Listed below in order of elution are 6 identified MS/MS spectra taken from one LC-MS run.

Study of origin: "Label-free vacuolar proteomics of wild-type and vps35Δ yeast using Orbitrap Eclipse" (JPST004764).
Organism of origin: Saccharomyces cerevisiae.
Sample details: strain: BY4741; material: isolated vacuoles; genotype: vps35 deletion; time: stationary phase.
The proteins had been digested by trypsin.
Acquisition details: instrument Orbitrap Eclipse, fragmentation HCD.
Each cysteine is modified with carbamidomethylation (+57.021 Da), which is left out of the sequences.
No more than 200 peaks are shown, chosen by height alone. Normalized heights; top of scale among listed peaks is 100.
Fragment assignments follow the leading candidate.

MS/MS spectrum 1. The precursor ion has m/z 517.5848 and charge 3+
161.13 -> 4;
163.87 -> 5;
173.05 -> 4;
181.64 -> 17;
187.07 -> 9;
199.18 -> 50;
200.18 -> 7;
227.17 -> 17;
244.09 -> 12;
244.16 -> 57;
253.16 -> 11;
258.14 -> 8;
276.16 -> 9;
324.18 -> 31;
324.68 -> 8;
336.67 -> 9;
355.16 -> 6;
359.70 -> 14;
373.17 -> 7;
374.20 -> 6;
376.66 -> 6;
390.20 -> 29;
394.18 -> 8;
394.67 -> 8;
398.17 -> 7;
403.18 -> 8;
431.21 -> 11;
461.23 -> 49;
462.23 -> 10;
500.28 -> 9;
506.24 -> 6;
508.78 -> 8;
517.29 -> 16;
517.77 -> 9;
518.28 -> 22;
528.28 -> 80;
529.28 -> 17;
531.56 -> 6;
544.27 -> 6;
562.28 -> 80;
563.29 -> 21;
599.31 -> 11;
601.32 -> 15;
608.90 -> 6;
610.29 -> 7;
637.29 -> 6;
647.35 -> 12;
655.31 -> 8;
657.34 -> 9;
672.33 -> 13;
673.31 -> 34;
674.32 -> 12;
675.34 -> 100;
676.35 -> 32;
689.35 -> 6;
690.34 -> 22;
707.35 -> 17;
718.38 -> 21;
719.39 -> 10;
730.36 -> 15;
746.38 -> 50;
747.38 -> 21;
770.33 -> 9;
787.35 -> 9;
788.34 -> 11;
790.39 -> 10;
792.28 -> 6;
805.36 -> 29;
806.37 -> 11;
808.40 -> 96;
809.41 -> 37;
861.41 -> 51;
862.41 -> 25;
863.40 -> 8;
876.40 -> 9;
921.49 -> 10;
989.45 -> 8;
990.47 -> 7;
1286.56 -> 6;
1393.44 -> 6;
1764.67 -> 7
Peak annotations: 276.16: y2+ +EK; 390.20: y3+ +N; 461.23: y4+ +A; 562.28: y5+ +T; 690.34: y6+ +Q; 805.36: y7+ +D; 876.40: y8+ +A; 528.28: b4+; 675.34: b5+ +F; 746.38: b6+ +A; 861.41: b7+ +D; 431.21: b7++; 258.14: y2-H2O+; 373.17: y3-NH3+; 544.27: y5-H2O+; 672.33: y6-H2O+; 673.31: y6-NH3+; 336.67: y6-H2O++; 787.35: y7-H2O+; 788.34: y7-NH3+; 394.18: y7-H2O++; 394.67: y7-NH3++; 253.16: b2-NH3+; 657.34: b5-H2O+; 500.28: a4+; 647.35: a5+; 718.38: a6+; 187.07: int AD; 244.09: int DQ; 462.23: y4+ iso1; 529.28: b4+ iso1; 563.29: y5+ iso1; 676.35: b5+ iso1; 719.39: a6+ iso1; 747.38: b6+ iso1; 806.37: y7+ iso1; 862.41: b7+ iso1
Top hit: IREEFADQTANEK (99%)
PTMs: none | Error: -3.0 ppm | Bonds covered: 8 of 12
Probable second peptide in the scan: ILTSDATVSK/2 at m/z 517.79, with 227.17: b2+; 601.32: b6+; 707.35: y7+; 808.40: y8+; 921.49: y9+

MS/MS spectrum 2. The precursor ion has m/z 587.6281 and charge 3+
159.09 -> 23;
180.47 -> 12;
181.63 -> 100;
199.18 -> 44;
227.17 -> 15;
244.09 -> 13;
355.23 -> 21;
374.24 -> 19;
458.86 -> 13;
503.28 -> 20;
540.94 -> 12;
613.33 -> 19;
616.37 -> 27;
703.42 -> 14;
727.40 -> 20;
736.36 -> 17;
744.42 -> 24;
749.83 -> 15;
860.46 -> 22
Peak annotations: 374.24: y3+ +VQK; 503.28: y4+ +E; 616.37: y5+ +I; 744.42: y6+ +Q; 227.17: b2+ +LI; 355.23: b3+ +Q; 727.40: y6-NH3+; 199.18: a2+; 244.09: int DQ
Top hit: LIQMEDATDQIEVQK (90%)
PTMs: none | Error: -2.1 ppm | Bonds covered: 6 of 14

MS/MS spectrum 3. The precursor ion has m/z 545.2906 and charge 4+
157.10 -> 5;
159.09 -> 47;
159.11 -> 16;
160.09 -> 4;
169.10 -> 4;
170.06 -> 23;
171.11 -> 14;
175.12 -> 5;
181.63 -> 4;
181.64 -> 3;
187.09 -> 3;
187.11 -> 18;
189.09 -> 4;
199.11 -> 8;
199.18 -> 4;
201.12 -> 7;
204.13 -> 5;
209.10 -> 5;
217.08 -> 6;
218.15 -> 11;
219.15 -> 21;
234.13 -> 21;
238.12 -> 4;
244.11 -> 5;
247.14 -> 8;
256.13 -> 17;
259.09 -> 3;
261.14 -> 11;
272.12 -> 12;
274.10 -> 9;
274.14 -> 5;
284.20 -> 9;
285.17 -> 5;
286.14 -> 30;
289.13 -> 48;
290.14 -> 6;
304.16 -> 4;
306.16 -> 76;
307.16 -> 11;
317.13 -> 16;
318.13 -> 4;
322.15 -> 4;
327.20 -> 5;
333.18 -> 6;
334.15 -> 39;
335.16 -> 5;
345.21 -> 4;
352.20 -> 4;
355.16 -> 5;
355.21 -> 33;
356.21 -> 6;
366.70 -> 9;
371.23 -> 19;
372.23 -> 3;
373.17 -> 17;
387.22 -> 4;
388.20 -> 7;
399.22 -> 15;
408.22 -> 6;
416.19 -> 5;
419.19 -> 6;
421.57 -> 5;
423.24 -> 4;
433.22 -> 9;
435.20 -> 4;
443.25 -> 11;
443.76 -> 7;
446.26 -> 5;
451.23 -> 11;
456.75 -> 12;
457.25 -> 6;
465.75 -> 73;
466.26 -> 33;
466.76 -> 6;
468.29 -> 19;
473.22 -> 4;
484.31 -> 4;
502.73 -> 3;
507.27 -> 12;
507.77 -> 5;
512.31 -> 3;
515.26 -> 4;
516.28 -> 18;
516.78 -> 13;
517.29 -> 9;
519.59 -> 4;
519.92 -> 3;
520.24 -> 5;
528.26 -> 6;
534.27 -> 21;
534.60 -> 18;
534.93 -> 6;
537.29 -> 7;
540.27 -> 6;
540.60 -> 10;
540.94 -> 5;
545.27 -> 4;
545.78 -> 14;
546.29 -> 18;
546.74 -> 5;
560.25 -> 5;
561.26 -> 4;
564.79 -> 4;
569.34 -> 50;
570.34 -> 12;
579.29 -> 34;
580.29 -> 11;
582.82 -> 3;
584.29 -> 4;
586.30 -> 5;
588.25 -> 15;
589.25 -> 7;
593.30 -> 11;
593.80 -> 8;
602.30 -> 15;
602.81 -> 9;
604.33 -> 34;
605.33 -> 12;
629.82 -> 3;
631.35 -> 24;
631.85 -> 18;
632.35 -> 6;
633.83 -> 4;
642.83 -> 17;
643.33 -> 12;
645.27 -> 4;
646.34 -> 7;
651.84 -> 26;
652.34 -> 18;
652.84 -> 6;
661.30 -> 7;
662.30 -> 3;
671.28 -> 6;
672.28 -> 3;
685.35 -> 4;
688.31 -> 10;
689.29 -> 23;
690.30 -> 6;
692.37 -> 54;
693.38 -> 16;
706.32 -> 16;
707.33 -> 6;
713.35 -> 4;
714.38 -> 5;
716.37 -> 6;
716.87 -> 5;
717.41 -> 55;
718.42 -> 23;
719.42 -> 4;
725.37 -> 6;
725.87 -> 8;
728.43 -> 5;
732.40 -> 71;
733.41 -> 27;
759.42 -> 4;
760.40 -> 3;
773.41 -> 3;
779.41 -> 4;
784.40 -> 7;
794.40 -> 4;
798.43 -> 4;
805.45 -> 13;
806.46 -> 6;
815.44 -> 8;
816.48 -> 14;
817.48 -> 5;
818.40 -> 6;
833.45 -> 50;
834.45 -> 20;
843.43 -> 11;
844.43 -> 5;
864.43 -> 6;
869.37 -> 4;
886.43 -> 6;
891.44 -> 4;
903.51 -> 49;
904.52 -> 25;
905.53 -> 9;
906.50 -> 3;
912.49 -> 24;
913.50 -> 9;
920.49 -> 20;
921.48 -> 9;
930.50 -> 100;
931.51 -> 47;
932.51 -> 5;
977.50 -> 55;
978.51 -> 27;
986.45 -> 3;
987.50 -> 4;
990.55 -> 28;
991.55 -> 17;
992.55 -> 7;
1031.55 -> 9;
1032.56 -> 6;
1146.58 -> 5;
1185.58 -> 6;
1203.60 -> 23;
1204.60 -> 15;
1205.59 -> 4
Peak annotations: 728.43: y7+; 582.82: y11++; 631.35: y12++ +P; 760.40: y14++ +EE; 507.27: y14+++; 891.44: y16++ +FD; 171.11: b2+ +LG; 284.20: b3+ +L; 725.87: b13++; 387.22: y3-NH3+; 327.20: y6-H2O++; 843.43: b16-H2O++; 631.85: y12++ iso1; 632.35: y12++ iso2
Top hit: LGLIFDEEPAEHVGPVAEKK (90%)
PTMs: none | Error: -1.6 ppm | Bonds covered: 7 of 19
Probable second peptide in the scan: WFVGDTPTYTIHAK/3 at m/z 545.94, with 218.15: y2+; 334.15: b2+; 433.22: b3+; 468.29: y4+; 569.34: y5+; 706.32: b6+; 732.40: y6+; 833.45: y7+; 930.50: y8+; 1031.55: y9+; 1146.58: y10+; 1203.60: y11+

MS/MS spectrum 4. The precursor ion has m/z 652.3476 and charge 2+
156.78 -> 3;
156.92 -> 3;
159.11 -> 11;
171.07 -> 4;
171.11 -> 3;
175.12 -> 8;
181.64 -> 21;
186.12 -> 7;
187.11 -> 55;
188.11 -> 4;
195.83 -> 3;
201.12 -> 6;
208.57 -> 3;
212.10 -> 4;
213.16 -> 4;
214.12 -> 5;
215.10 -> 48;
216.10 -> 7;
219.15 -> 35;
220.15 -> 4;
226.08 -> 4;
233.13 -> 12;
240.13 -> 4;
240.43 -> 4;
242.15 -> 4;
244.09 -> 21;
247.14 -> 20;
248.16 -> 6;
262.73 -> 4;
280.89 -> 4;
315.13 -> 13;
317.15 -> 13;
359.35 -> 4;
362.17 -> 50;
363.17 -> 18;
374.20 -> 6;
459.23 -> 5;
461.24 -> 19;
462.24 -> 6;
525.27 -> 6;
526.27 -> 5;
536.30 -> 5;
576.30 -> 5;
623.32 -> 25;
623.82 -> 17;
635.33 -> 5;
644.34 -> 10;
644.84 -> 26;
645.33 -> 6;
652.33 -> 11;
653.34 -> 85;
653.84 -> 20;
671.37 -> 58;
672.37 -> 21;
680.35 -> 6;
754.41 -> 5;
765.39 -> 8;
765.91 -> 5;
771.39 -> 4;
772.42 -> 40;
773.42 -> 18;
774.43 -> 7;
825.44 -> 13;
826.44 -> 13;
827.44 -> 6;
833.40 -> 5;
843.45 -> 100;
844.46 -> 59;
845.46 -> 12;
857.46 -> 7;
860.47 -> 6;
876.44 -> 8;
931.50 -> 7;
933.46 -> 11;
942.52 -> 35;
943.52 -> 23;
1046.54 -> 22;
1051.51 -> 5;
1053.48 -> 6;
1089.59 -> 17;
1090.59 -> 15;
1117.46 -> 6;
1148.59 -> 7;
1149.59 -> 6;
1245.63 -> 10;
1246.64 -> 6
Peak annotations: 671.37: y6+; 772.42: y7+ +T; 942.52: y9+ +VA; 1089.59: y10+ +F; 215.10: b2+ +DV; 362.17: b3+ +F; 461.24: b4+ +V; 843.45: b8+; 754.41: y7-H2O+; 536.30: y10-H2O++; 187.11: a2+; 171.11: int VA; 219.15: int VF-CO; 247.14: int VF; 315.13: int NAE; 525.27: int PINAE; 188.11: a2+ iso1; 220.15: int VF-CO iso1; 363.17: b3+ iso1; 462.24: b4+ iso1; 672.37: y6+ iso1; 773.42: y7+ iso1; 844.46: b8+ iso1; 845.46: b8+ iso2; 943.52: y9+ iso1; 1090.59: y10+ iso1
Top hit: DVFVATPINAEK (99%)
PTMs: none | Error: -1.0 ppm | Bonds covered: 6 of 11

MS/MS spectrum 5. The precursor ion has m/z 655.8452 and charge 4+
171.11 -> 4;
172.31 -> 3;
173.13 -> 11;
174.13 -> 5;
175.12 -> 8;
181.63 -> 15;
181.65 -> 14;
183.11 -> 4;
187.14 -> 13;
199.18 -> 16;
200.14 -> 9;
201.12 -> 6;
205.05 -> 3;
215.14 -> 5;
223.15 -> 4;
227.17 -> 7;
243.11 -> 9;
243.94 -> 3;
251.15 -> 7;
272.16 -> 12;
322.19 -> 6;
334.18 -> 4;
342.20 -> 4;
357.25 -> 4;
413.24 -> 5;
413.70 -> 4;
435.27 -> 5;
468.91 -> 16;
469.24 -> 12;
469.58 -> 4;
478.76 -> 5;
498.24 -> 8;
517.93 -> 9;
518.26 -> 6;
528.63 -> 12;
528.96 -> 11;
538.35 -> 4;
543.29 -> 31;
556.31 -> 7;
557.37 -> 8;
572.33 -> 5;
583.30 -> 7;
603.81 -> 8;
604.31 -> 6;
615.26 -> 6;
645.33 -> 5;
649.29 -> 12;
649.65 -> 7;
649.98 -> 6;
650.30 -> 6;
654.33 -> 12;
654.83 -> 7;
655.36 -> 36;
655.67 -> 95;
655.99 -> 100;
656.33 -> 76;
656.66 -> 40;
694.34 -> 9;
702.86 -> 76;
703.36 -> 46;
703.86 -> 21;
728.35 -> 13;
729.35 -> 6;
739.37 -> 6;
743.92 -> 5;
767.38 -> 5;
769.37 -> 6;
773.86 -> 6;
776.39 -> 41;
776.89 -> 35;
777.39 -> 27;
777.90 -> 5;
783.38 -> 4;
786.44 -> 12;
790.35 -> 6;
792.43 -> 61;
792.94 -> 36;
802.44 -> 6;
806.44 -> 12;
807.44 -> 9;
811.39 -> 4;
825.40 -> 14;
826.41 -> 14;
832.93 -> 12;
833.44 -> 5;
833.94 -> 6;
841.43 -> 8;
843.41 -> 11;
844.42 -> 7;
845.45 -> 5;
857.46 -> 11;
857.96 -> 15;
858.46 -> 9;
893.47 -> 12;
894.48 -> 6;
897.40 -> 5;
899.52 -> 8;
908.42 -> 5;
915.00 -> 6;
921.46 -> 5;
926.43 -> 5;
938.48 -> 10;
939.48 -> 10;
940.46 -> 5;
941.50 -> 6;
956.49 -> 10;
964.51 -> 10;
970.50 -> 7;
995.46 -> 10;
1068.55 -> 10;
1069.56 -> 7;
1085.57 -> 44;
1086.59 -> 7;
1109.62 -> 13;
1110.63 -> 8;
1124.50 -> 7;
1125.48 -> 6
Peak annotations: 175.12: y1+ +R; 322.19: y2+ +F; 435.27: y3+ +I; 572.33: y4+ +H; 806.44: y6+ +PH; 893.47: y7+ +S; 964.51: y8+ +A; 603.81: y10++ +NQ; 702.86: y12++ +PT; 468.91: y12+++; 776.39: y13++ +F; 517.93: y13+++; 832.93: y14++ +I; 243.11: b2+ +QN; 556.31: b5+ +TVI; 843.41: b8+ +ADT; 956.49: b9+ +L; 645.33: y11-H2O++; 694.34: y12-NH3++; 767.38: y13-H2O++; 825.40: b8-H2O+; 938.48: b9-H2O+; 469.24: y12+++ iso1; 469.58: y12+++ iso2; 518.26: y13+++ iso1; 604.31: y10++ iso1; 703.36: y12++ iso1; 703.86: y12++ iso2; 776.89: y13++ iso1; 777.39: y13++ iso2; 777.90: y13++ iso3; 807.44: y6+ iso1; 826.41: b8-H2O+ iso1; 833.44: y14++ iso1; 833.94: y14++ iso2; 844.42: b8+ iso1; 939.48: b9-H2O+ iso1
Top hit: QNTVIADTLIFPTNQASPHHIFR (99%)
PTMs: none | Error: -1.6 ppm | Bonds covered: 14 of 22

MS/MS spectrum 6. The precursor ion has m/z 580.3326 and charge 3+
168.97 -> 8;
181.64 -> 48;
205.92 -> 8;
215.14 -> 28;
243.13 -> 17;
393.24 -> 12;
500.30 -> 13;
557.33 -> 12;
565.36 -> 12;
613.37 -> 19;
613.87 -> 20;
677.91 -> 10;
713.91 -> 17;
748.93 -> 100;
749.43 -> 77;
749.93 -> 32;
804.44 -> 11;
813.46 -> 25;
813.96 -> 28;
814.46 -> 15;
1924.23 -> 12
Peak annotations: 393.24: y6++; 500.30: y8++ +VD; 613.37: y10++ +LL; 677.91: y11++ +E; 748.93: y13++ +AA; 813.46: y14++ +E; 243.13: b2+ +LE; 804.44: y14-H2O++; 215.14: a2+; 613.87: y10++ iso1; 749.43: y13++ iso1; 749.93: y13++ iso2; 813.96: y14++ iso1; 814.46: y14++ iso2
Top hit: LEAAELLVDRFPLPR (90%)
PTMs: none | Error: -1.0 ppm | Bonds covered: 6 of 14